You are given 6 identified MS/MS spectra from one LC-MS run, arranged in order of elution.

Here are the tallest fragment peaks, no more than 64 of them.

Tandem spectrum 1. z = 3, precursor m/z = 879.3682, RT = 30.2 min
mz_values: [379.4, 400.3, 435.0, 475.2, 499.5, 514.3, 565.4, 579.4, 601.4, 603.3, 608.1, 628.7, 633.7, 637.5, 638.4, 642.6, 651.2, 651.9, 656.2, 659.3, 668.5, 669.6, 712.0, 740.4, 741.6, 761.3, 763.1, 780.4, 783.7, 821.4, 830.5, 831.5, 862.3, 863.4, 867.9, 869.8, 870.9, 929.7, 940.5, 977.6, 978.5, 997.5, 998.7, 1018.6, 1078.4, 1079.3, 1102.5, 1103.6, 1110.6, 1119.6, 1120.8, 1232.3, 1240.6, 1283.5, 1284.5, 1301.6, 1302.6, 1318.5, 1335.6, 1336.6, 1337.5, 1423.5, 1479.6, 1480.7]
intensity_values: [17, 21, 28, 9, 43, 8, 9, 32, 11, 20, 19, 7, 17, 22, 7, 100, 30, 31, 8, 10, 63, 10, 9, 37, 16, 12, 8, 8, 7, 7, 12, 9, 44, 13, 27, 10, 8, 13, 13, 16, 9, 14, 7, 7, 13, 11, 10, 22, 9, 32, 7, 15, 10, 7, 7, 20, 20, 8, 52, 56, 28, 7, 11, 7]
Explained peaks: 668.5 [y11^2+], 1335.6 [y11], 862.3 [y7], 499.5 [b6^2+], 740.4 [b4 or y13^2+], 579.4 [b7^2+], 651.2 [b9^2+], 435.0 [b5^2+], 400.3 [y3], 603.3 [b3], 1302.6 [b9 13C], 1301.6 [b9], 608.1 [b8^2+], 977.6 [y8], 997.5 [b6], 1078.4 [y9], 929.7 [b14-H2O^2+], 863.4 [y7 13C], 830.5 [b12^2+], 761.3 [y6], 601.4 [y5], 1479.6 [y13], 1079.3 [y9 13C], 978.5 [y8 13C], 712.0 [y12^2+], 475.2 [b2], 1318.5 [y11-NH3], 514.3 [y4], 1283.5 [b9-H2O], 1480.7 [y13 13C], 821.4 [b12-H2O^2+], 1018.6 [b15^2+]
Likeliest peptide: (tmt)-NMQHQEC(cam)GSPC(cam)TDTC(cam)SNPQR (0.99)
PTMs: a TMT 6/10/11-plex tag on the N-terminus, carbamidomethylation on C7, carbamidomethylation on C11 and carbamidomethylation on C15 | Chemical formula: C98[13C]4H163N34[15N]O39S4 | Share of listed intensity explained: 53%

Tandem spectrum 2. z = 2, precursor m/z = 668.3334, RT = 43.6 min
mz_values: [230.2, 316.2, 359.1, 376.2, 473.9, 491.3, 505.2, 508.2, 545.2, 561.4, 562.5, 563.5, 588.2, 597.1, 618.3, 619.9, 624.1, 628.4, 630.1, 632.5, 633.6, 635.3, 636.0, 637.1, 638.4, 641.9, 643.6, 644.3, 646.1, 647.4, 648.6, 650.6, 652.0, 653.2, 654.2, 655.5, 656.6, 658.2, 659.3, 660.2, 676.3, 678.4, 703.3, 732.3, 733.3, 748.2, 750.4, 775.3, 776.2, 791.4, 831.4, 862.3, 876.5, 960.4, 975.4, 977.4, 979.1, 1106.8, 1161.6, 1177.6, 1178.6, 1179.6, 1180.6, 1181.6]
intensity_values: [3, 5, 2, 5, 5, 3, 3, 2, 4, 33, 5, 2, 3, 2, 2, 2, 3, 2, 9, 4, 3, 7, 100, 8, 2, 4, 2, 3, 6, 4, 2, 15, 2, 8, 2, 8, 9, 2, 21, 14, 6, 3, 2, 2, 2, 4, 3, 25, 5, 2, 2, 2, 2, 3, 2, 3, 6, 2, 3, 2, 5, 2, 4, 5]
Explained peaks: 561.4 [y5], 775.3 [b5], 676.3 [y6], 776.2 [b5 13C], 562.5 [y5 13C], 545.2 [b3], 1161.6 [b9], 658.2 [y6-H2O], 975.4 [b7], 862.3 [b6]
Likeliest peptide: (tmt)-GEEDN(deam)SLSVR (0.95)
PTMs: a TMT 6/10/11-plex tag on the N-terminus and deamidation on N5 | Chemical formula: C51[13C]4H91N14[15N]O23 | Share of listed intensity explained: 21%

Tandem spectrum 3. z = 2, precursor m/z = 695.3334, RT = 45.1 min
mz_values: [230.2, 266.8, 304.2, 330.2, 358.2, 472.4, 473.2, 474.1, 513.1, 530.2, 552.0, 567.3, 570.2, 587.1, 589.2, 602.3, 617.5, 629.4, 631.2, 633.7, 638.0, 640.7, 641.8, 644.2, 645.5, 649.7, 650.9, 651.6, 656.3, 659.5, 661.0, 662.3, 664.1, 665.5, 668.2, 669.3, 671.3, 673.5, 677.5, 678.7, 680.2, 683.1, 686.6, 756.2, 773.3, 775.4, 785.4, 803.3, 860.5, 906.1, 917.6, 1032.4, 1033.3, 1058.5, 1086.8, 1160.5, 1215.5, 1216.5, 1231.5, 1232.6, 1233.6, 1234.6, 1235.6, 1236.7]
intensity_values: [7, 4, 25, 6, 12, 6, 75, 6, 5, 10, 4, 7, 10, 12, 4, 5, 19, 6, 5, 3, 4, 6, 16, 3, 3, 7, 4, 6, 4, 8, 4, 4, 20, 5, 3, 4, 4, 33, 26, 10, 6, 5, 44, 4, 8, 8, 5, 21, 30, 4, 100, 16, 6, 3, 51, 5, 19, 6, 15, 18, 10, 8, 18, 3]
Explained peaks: 473.2 [b2], 686.6 [prec-H2O^2+], 860.5 [y7 or b6], 304.2 [y2], 803.3 [b5], 1215.5 [b9], 1032.4 [y9], 587.1 [y5], 358.2 [b1], 530.2 [y4 or b3], 570.2 [y5-NH3], 773.3 [y6], 775.4 [a5], 1033.3 [y9 13C], 474.1 [b2 13C], 330.2 [a1], 1216.5 [b9 13C], 785.4 [b5-H2O], 756.2 [y6-NH3], 589.2 [a4], 1058.5 [a8]
Likeliest peptide: (tmt)-QN(deam)GSWGPEER (0.99)
PTMs: a TMT 6/10/11-plex tag on the N-terminus and deamidation on N2 | Chemical formula: C56[13C]4H89N16[15N]O21 | Share of listed intensity explained: 40%

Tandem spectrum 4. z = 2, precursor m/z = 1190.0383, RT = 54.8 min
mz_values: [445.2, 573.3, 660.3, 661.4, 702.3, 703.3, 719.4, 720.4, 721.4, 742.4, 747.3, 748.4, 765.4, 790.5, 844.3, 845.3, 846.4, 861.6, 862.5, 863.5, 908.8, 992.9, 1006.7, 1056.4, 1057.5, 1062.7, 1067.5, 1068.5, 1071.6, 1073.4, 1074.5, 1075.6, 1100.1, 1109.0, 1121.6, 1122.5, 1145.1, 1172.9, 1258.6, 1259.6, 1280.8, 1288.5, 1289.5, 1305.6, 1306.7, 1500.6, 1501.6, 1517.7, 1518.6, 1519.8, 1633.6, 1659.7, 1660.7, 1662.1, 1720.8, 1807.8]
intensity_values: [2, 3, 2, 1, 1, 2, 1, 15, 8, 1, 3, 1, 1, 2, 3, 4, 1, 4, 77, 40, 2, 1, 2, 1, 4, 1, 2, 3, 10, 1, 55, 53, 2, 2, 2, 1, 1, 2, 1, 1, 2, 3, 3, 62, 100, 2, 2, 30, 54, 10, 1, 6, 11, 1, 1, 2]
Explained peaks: 862.5 [b6], 1305.6 [y11], 1074.5 [b8], 863.5 [b6 13C], 1517.7 [y13], 720.4 [y6], 721.4 [y6 13C], 1659.7 [b13], 845.3 [b6-NH3], 1057.5 [b8-NH3], 1288.5 [y11-NH3], 573.3 [b3], 844.3 [b6-H2O], 1289.5 [y11-NH3 13C], 747.3 [b5], 660.3 [b4], 703.3 [y6-NH3], 445.2 [b2], 748.4 [b5 13C], 661.4 [b4 13C], 846.4 [b6-NH3 13C]
Likeliest peptide: (tmt)-SQQSSDPDPNC(cam)VDRPVEGY (0.99)
PTMs: a TMT 6/10/11-plex tag on the N-terminus and carbamidomethylation on C11 | Chemical formula: C95[13C]4H152N27[15N]O38S | Share of listed intensity explained: 53%

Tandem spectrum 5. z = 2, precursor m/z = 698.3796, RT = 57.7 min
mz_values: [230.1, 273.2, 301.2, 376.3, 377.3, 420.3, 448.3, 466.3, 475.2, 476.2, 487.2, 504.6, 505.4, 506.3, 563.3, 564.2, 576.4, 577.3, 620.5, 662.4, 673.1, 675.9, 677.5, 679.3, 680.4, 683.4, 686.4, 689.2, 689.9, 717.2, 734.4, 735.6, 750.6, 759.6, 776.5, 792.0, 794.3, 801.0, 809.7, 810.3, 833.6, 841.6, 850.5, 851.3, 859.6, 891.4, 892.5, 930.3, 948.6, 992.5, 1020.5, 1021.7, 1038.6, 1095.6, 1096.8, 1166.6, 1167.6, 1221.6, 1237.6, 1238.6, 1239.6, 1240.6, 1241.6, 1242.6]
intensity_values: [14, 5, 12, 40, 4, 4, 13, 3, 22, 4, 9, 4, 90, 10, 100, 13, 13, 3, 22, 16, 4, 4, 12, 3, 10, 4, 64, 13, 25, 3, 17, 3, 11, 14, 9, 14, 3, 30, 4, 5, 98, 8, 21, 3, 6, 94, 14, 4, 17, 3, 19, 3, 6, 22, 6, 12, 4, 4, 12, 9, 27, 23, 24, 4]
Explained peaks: 563.3 [b3], 833.6 [y5], 891.4 [b6], 505.4 [y2], 376.3 [y1], 1095.6 [y7], 475.2 [y6^2+], 620.5 [y3], 1020.5 [b7], 948.6 [y6], 734.4 [y4], 662.4 [b4], 892.5 [b6 13C], 564.2 [b3 13C], 448.3 [b2], 301.2 [b1], 506.3 [y2 13C], 776.5 [b5], 487.2 [y2-H2O], 1096.8 [y7 13C], 273.2 [a1], 420.3 [a2], 377.3 [y1 13C], 1021.7 [b7 13C], 992.5 [a7]
Likeliest peptide: (tmt)-AFDVNDEK(tmt) (0.99)
PTMs: a TMT 6/10/11-plex tag on the N-terminus and a TMT 6/10/11-plex tag on K8 | Chemical formula: C56[13C]8H100N12[15N]2O20 | Share of listed intensity explained: 60%

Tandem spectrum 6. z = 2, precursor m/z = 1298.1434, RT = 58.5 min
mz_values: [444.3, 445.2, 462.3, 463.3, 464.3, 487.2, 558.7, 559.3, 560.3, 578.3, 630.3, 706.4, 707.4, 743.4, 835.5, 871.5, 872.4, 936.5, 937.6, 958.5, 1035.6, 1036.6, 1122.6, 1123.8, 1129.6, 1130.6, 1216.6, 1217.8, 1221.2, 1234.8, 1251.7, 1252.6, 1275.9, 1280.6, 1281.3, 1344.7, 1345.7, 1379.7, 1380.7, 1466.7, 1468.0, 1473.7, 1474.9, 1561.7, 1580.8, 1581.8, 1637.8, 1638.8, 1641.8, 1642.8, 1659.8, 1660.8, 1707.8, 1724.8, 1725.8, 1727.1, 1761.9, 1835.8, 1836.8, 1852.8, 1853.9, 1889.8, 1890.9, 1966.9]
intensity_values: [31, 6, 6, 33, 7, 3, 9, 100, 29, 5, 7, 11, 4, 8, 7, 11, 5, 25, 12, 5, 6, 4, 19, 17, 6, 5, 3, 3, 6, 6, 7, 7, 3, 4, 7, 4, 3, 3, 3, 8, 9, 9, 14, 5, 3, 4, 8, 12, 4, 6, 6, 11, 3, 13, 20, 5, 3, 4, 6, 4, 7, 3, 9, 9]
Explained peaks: 559.3 [b3], 463.3 [y2], 444.3 [b2], 560.3 [b3 13C], 936.5 [y6], 1122.6 [y8], 1724.8 [y14], 937.6 [y6 13C], 871.5 [b6], 706.4 [y4], 1473.7 [b12], 1637.8 [y13], 1466.7 [y11], 743.4 [b5], 464.3 [y2 13C], 835.5 [y5], 630.3 [b4], 1251.7 [y9], 1836.8 [y15-NH3 13C], 1129.6 [b9], 1642.8 [b14-NH3], 1659.8 [b14], 1035.6 [y7], 872.4 [b6 13C], 958.5 [b7], 578.3 [y3], 1835.8 [y15-NH3], 1036.6 [y7 13C], 707.4 [y4 13C], 1344.7 [b11], 1581.8 [y12 13C], 1641.8 [b14-H2O], 1852.8 [y15], 1380.7 [y10 13C], 1379.7 [y10], 1889.8 [b16], 1707.8 [y14-NH3], 1345.7 [b11 13C], 1216.6 [b10], 1580.8 [y12]
Likeliest peptide: (tmt)-VDN(deam)ALQSGNSQESVTEQDSK(tmt) (0.95)
PTMs: a TMT 6/10/11-plex tag on the N-terminus, deamidation on N3 and a TMT 6/10/11-plex tag on K20 | Chemical formula: C100[13C]8H177N27[15N]2O44 | Share of listed intensity explained: 70%

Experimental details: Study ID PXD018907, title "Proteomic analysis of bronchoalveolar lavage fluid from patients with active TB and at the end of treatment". The sample was taken from Homo sapiens. The sample: material: bronchoalveolar lavage fluid supernatant; mixed groups: active TB pretreatment and end of treatment in one TMT set; extract: albumin and IgG depleted, C18 StageTip fractionated peptides; fraction: fraction 1. Protease: trypsin. These are CID spectra acquired on Orbitrap Fusion Lumos. Fragment m/z values are accurate only to about 0.5.